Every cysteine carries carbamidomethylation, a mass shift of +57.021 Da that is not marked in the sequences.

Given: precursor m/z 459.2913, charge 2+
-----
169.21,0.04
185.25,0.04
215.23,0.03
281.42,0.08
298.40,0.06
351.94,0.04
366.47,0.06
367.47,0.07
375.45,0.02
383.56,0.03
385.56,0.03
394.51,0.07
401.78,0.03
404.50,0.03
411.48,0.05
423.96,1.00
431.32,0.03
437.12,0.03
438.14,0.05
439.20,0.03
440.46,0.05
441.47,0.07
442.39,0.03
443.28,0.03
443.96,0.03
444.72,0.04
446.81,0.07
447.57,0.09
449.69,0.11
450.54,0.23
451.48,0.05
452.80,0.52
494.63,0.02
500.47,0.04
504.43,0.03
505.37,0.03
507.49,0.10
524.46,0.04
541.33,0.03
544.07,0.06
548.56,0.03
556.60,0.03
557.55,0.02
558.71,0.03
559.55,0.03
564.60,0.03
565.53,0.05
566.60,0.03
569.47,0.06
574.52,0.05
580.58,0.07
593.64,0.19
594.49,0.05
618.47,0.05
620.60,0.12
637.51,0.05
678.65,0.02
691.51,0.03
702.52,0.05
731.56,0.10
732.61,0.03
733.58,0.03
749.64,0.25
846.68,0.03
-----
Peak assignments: y3 (281.42), y4 (394.51), y5 (507.49), y6 (620.60), y7 (749.64), y8 (846.68), y8 2+ (423.96), b2 (169.21), b3 (298.40), b4 (411.48), b5 (524.46), b6 (637.51), precursor-H2O 2+ (450.54)
Sequence: APELLLGAK[Label:13C(6)] - 99%
Elemental formula: C36[13C]6H74N10O12
Calculated mass: 916.5689 Da
Error: -0.9 ppm
Matched intensity: 43%
Bond coverage: 6 of 8
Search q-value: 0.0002
Observed mass: 916.568 Da

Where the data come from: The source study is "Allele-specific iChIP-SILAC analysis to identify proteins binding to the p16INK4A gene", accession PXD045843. The sample was prepared from Homo sapiens. Conditions of this sample: strain: HCT116; material: cells; treatment: anti-FLAG immunoprecipitation (iChIP of p16INK4A locus). Proteolysis was carried out with trypsin. Spectra were recorded on LTQ Orbitrap Velos using CID fragmentation. Expect fragment mass errors of up to 0.5 m/z.